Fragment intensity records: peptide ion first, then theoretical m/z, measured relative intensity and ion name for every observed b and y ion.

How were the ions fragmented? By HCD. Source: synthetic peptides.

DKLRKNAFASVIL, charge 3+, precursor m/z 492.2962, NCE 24
132.10 29 y1
245.19 8 y2
522.80 2 b9++
566.32 8 b10++
615.85 100 b11++
672.39 56 b12++

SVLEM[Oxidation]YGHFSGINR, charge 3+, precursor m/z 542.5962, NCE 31
175.12 12 y1
187.11 79 b2
289.16 11 y2
300.19 7 b3
402.25 4 y3
415.72 22 y7++
444.23 18 y8++
459.27 20 y4
525.76 29 y9++
546.30 52 y5
599.28 70 y10++
663.80 54 y11++
693.37 58 y6
720.34 100 y12++
830.43 24 y7
887.45 34 y8
1050.51 21 y9
1197.55 3 y10

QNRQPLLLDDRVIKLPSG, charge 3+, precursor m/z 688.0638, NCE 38
163.07 12 y2
260.12 100 y3
264.14 5 b4++
373.21 5 y4
399.21 18 b3
492.80 5 y9++
527.27 14 b4
675.37 22 b11++
724.90 8 b12++
737.41 11 b6
781.44 19 b13++
845.49 72 b14++
850.49 8 b7
902.03 8 b15++
1078.60 32 b9
1193.63 7 b10

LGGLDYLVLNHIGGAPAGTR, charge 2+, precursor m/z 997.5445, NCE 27
175.12 8 y1
228.13 4 b3
333.19 9 y3
456.25 6 b5
501.28 48 y5
619.31 22 b6
629.34 18 y7
686.36 100 y8
688.39 7 y14++
732.39 29 b7
769.93 48 y15++
799.44 43 y9
827.44 16 y16++
831.46 28 b8
883.98 7 y17++
912.49 22 y18++
936.50 48 y10
941.00 15 y19++
944.55 9 b9
1050.54 76 y11
1058.59 7 b10
1163.63 98 y12
1195.65 29 b11
1262.70 54 y13
1308.73 42 b12
1365.75 7 b13
1375.78 23 y14
1493.81 36 b15
1661.90 6 b17

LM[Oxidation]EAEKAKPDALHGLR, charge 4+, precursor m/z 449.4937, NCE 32
175.12 25 y1
241.65 74 y4++
261.13 16 b2
288.20 5 y2
293.50 6 y8+++
298.19 10 y5++
333.71 24 y6++
345.22 79 y3
359.88 2 y10+++
390.17 5 b3
391.22 5 y7++
402.58 10 y11+++
439.75 100 y8++
445.59 3 y12+++
461.21 2 b4
469.27 31 y13+++
482.28 79 y4
503.79 18 y9++
512.28 75 y14+++
539.31 15 y10++
540.95 7 b15+++
561.29 76 y15+++
565.28 3 b10++
595.37 15 y5
600.80 5 b11++
603.36 18 y11++
666.40 24 y6
667.88 14 y12++
703.40 22 y13++
767.92 4 y14++
781.43 13 y7
789.38 2 b7
878.48 38 y8
1006.58 2 y9
1077.62 2 y10

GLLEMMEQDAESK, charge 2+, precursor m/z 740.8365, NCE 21
147.11 11 y1
171.11 18 b2
234.14 38 y2
284.20 41 b3
363.19 20 y3
413.24 41 b4
434.22 13 y4
534.72 4 y9++
544.28 36 b5
549.25 26 y5
599.24 10 y10++
655.78 73 y11++
675.32 28 b6
677.31 31 y6
712.33 8 y12++
804.36 16 b7
806.35 60 y7
932.42 6 b8
937.39 92 y8
1068.43 100 y9
1118.49 12 b10
1197.48 76 y10
1247.53 22 b11
1310.56 17 y11
1334.56 8 b12

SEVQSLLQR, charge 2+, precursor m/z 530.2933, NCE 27
175.12 9 y1
217.08 100 b2
303.18 13 y2
316.15 24 b3
372.72 8 y6++
416.26 26 y3
422.26 21 y7++
444.21 7 b4
529.35 17 y4
616.38 91 y5
644.33 2 b6
744.44 91 y6
757.41 2 b7
843.50 49 y7

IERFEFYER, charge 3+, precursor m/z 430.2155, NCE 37
175.12 100 y1
200.12 1 b3++
243.13 5 b2
304.16 32 y2
399.24 16 b3
467.22 50 y3
523.76 33 y7++
546.30 4 b4
588.28 63 y8++
614.29 35 y4
675.35 15 b5
743.34 13 y5
822.41 2 b6
890.40 20 y6

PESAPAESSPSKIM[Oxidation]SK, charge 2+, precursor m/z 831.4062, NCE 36
147.11 3 y1
227.10 79 b2
234.14 13 y2
314.13 100 b3
381.18 25 y3
385.17 50 b4
482.22 7 b5
494.26 13 y4
553.26 3 b6
555.28 2 y10++
590.80 2 y11++
622.36 3 y5
639.32 40 y12++
674.84 4 y13++
682.30 2 b7
718.36 4 y14++
806.44 43 y7
893.48 17 y8
980.51 44 y9
1109.55 15 y10
1168.55 3 b12
1180.59 13 y11
1277.64 64 y12
1348.68 3 y13
1435.71 7 y14

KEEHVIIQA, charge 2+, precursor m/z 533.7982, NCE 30
218.11 71 y2
258.14 2 b2
262.63 2 b4++
312.16 20 b5++
331.20 27 y3
368.70 65 b6++
387.19 3 b3
425.25 52 b7++
444.28 4 y4
489.27 74 b8++
524.25 22 b4
623.31 60 b5
680.41 2 y6
736.40 100 b6
849.48 88 b7
938.49 1 y8
977.54 3 b8

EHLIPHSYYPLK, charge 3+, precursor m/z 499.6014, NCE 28
147.11 39 y1
260.20 6 y2
267.11 36 b2
357.25 28 y3
364.20 13 b6++
380.19 12 b3
385.71 1 y6++
407.71 5 b7++
454.24 21 y7++
489.25 11 b8++
493.28 14 b4
502.76 100 y8++
520.31 11 y4
559.31 19 y9++
570.78 36 b9++
590.33 5 b5
615.85 17 y10++
619.30 7 b10++
675.85 3 b11++
770.41 55 y6
907.47 7 y7
1004.52 16 y8
1140.55 5 b9